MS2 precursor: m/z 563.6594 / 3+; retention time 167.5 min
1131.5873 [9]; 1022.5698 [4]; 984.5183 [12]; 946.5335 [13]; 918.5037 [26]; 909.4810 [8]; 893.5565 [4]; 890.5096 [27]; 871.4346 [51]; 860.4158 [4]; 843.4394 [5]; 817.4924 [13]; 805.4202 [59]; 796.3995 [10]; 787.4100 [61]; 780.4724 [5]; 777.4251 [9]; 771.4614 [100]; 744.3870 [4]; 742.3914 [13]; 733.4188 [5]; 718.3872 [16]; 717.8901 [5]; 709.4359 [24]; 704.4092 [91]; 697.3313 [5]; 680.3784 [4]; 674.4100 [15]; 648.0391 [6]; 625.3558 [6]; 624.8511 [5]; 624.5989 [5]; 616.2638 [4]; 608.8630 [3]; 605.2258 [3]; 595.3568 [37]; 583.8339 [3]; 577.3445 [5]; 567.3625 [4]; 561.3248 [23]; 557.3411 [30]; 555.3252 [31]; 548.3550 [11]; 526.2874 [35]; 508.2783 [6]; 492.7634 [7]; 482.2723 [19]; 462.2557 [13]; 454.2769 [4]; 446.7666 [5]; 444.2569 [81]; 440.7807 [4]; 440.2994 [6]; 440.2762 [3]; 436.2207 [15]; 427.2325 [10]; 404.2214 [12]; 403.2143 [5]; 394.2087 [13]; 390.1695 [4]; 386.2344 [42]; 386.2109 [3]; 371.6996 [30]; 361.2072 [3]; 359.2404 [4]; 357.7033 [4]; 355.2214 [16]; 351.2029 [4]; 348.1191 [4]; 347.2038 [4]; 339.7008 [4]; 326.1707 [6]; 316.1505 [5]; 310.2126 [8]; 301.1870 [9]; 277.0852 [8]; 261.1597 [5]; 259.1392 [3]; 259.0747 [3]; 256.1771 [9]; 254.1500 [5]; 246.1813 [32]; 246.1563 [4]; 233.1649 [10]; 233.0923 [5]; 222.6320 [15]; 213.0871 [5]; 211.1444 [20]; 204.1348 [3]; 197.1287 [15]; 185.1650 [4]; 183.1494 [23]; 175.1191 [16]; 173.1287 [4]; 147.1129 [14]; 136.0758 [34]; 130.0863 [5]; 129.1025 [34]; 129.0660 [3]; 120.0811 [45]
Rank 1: RLAVDYSIPLVTDVK - high, 99%
Elemental formula: C77H129N19O23
Calculated mass: 1687.9509 Da
Precursor error: +3.3 ppm
Explained intensity: 42%
Bonds covered: 11 of 14
Measured neutral mass: 1687.956 Da
Order not shown by the fragments: R1-V4
Peak labels:
m/z 129.1025: y1-H2O
m/z 130.0863: y1-NH3
m/z 136.0758: imm. Y
m/z 147.1129: y1
m/z 246.1813: y2
m/z 310.2126: int. PLV
m/z 316.1505: int. VTD
m/z 361.2072: y3
m/z 386.2344: y7 2+
m/z 394.2087: b7-H2O 2+
m/z 403.2143: b7 2+
m/z 440.2994: b4
m/z 462.2557: y4
m/z 508.2783: b9 2+
m/z 526.2874: int. PLVTD
m/z 555.3252: b5
m/z 561.3248: y5
m/z 625.3558: int. PLVTDV
m/z 674.4100: y6
m/z 718.3872: b6
m/z 771.4614: y7
m/z 777.4251: a7
m/z 787.4100: b7-H2O
m/z 805.4202: b7
m/z 890.5096: a8
m/z 918.5037: b8
Probable co-eluting peptide: RVPELM(+15.99)EIFLPATR (3+, m/z 563.31): y1 175.1191, b2 256.1771, y3 347.2038, y4 444.2569, b4 482.2723, y5 557.3411, b5 595.3568, y6 704.4092, b6 742.3914, y7 817.4924, b7 871.4346, y8 946.5335, b8 984.5183, b9 1131.5873

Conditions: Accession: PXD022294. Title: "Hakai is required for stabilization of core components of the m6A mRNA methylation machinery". This one is from Drosophila melanogaster. The sample: strain: S2R+; material: cells; genotype: control knockdown (lacZ dsRNA). Peptides were generated by digestion with trypsin. Spectra were acquired by HCD fragmentation; the instrument was Q Exactive Plus.